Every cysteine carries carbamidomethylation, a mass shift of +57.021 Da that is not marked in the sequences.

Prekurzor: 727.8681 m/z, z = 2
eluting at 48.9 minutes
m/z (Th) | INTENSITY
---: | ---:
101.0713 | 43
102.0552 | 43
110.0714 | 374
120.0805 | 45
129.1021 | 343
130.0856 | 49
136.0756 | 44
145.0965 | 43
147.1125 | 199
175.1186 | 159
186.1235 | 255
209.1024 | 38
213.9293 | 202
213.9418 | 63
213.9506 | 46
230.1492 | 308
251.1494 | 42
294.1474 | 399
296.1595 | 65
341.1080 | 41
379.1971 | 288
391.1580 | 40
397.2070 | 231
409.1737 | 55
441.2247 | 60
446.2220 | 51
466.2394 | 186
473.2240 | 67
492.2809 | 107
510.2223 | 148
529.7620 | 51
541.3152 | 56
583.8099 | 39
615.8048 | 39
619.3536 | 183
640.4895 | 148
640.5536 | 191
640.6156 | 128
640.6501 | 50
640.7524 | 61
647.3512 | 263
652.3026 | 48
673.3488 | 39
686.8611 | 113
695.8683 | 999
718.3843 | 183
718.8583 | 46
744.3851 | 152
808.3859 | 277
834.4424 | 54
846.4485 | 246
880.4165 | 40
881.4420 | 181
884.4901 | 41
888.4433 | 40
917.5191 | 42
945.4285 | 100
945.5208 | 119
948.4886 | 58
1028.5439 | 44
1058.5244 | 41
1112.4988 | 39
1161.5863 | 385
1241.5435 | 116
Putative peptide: [-17.0265]-QIATLHAQVTDM[+15.9949]K
ID confidence: 0.99
Modifications: cyclisation to pyroglutamate on the N-terminus and oxidation on M12 | Error: -1.3 ppm | Share of listed intensity explained: 72% | Bond coverage: 11 of 12 | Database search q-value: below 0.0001 | Source protein: Myosin-9 (Myh9, Q8VDD5) | Residues: 1358-1370 | Protein's organism: Mus musculus | Measured neutral mass: 1453.722 Da
Annotation:
101.0713 → imm. Q
110.0714 → imm. H
129.1021 → y1-H2O
130.0856 → y1-NH3
147.1125 → y1
209.1024 → internal HA
230.1492 → y2-CH4SO
251.1494 → internal LH
294.1474 → y2
296.1595 → b3
379.1971 → b4-H2O
391.1580 → y3-H2O
397.2070 → b4
409.1737 → y3
441.2247 → y8-CH4SO++
446.2220 → y4-CH4SO
473.2240 → y8++
492.2809 → b5-H2O
510.2223 → y4
529.7620 → y9++
583.8099 → y11-CH4SO++
615.8048 → y11++
619.3536 → a6
647.3512 → b6
673.3488 → y6-CH4SO
695.8683 → precursor-CH4SO++
718.3843 → b7
718.8583 → precursor-H2O++
744.3851 → y7-CH4SO
808.3859 → y7
846.4485 → b8
881.4420 → y8-CH4SO
917.5191 → a9
945.5208 → b9
1028.5439 → b10-H2O
1058.5244 → y9
1161.5863 → b11

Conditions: organism=Mus musculus. Experimental condition: material: brain lysate; extract: RNA pulldown eluate (biotin elution). Enzyme used for proteolysis: trypsin. Which instrument? Q Exactive HF.